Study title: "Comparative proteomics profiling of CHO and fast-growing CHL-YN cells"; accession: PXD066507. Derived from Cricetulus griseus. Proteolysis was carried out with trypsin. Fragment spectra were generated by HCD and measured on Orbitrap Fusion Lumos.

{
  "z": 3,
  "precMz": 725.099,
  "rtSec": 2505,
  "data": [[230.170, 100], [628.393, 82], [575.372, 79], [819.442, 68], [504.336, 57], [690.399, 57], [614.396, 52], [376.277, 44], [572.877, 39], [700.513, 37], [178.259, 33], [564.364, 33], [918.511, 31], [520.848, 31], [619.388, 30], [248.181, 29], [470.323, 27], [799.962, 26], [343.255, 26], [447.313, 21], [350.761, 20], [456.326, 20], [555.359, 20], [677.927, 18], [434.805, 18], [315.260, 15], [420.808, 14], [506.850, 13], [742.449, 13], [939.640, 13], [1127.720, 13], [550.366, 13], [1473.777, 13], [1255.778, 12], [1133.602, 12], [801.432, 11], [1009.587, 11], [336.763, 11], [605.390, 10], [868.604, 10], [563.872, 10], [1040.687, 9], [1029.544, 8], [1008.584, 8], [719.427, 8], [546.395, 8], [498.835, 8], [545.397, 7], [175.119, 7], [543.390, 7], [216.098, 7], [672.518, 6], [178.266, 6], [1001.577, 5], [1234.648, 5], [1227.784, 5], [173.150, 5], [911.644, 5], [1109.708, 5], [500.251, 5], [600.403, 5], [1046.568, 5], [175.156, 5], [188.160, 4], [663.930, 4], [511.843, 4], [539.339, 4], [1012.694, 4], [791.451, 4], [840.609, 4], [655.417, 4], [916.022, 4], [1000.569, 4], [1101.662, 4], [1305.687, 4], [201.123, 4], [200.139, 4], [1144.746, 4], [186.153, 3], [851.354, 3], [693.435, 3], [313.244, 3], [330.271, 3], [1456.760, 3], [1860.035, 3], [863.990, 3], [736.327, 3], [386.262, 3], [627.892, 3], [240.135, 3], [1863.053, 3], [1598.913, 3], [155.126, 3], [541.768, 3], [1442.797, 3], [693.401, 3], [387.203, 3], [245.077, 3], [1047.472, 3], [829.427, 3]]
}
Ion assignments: 376.277 y1 +K(+229.16), 447.313 y2 +A, 504.336 y3 +G, 575.372 y4 +A, 690.399 y5 +D, 819.442 y6 +E, 918.511 y7 +V, 1046.568 y8 +Q, 1133.602 y9 +S, 1234.648 y10 +T, 1305.687 y11 +A, 1473.777 y13 +PA, 916.022 y14^2 +K(+229.16), 343.255 b1 +(+229.16)-I, 700.513 b2 +K(+229.16), 350.761 b2^2, 868.604 b4 +PA, 434.805 b4^2, 939.640 b5 +A, 470.323 b5^2, 1040.687 b6 +T, 520.848 b6^2, 1127.720 b7 +S, 564.364 b7^2, 1255.778 b8 +Q, 628.393 b8^2, 677.927 b9^2 +V, 742.449 b10^2 +E, 1598.913 b11 +D, 799.962 b11^2, 863.990 b13^2 +AG, 801.432 y6-18, 1029.544 y8-17, 1456.760 y13-17, 511.843 b6-18^2, 1109.708 b7-18, 555.359 b7-18^2, 619.388 b8-18^2, 791.451 b11-17^2, 315.260 a1, 672.518 a2, 840.609 a4, 911.644 a5, 1012.694 a6, 1227.784 a8, 719.427 p-17^3, 216.098 internal-SQ, 240.135 internal-PAA, 245.077 internal-ED, 230.170 cleaved tag
Assignment: (+229.16)-IK(+229.16)PAATSQVEDAGAK(+229.16)
Match confidence: almost certain, 99%
Competing matches: none in contention
Mods: a TMT 6/10/11-plex tag on the N-terminus, a TMT 6/10/11-plex tag on K2 and a TMT 6/10/11-plex tag on K15; Formula: C87[13C]12H168N21[15N]3O29; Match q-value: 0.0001; Organism: Cricetulus griseus; Neutral mass: 2172.275 Da; Residues the ladder does not order: P3-A4